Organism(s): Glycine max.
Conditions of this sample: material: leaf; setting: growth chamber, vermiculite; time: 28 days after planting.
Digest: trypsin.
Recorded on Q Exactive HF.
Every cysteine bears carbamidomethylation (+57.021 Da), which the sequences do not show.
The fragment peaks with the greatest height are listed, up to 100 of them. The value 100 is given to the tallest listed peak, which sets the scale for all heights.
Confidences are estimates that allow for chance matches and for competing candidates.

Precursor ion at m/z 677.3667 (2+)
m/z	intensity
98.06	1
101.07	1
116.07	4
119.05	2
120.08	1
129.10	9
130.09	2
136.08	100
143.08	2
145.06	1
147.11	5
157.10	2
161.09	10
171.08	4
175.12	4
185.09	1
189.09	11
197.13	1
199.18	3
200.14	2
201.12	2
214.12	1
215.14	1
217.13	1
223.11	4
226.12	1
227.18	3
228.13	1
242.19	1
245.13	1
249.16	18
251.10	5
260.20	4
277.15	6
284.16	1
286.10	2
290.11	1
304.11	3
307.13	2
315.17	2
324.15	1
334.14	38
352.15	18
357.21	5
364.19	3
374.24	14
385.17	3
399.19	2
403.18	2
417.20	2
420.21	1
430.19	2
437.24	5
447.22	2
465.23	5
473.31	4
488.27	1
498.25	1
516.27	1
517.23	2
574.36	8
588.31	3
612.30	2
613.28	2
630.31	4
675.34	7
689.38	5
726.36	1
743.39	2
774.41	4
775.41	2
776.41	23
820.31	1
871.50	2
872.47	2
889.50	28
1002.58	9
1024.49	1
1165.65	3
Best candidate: TSYILSDTVNLK (confidence 99%)
Modifications: none | Chemical formula: C60H100N14O21 | Theoretical neutral mass: 1352.7187 Da | Mass error: +0.1 ppm | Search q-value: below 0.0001 | Observed mass: 1352.719 Da | Order not fixed by the main ion series: T1-S2
Peak labels:
m/z 136.08: Y immonium
m/z 334.14: b(3)-H2O
m/z 889.50: y(8)
m/z 776.41: y(7)
m/z 352.15: b(3)
m/z 249.16: YI-CO internal
m/z 374.24: y(3)
m/z 189.09: b(2)
m/z 161.09: a(2)
m/z 1002.58: y(9)
m/z 129.10: y(1)-H2O
m/z 574.36: y(5)
m/z 277.15: YI internal
m/z 357.21: y(3)-NH3
m/z 689.38: y(6)
m/z 147.11: y(1)
m/z 465.23: b(4)
m/z 437.24: a(4)
m/z 251.10: SY internal
m/z 223.11: SY-CO internal
m/z 171.08: b(2)-H2O
m/z 260.20: y(2)
m/z 473.31: y(4)
m/z 227.18: IL internal
m/z 199.18: IL-CO internal
m/z 364.19: SYI internal
m/z 1165.65: y(10)
m/z 304.11: SDT internal
m/z 130.09: y(1)-NH3
m/z 200.14: NL-CO internal
m/z 417.20: LSDT internal
m/z 286.10: SDT-H2O internal
m/z 403.18: SDTV internal
m/z 315.17: TVN internal
m/z 447.22: b(4)-H2O
m/z 872.47: y(8)-NH3
m/z 430.19: DTVN internal
m/z 201.12: LS internal
m/z 228.13: NL internal
m/z 214.12: VN internal
m/z 242.19: y(2)-H2O
m/z 324.15: a(3)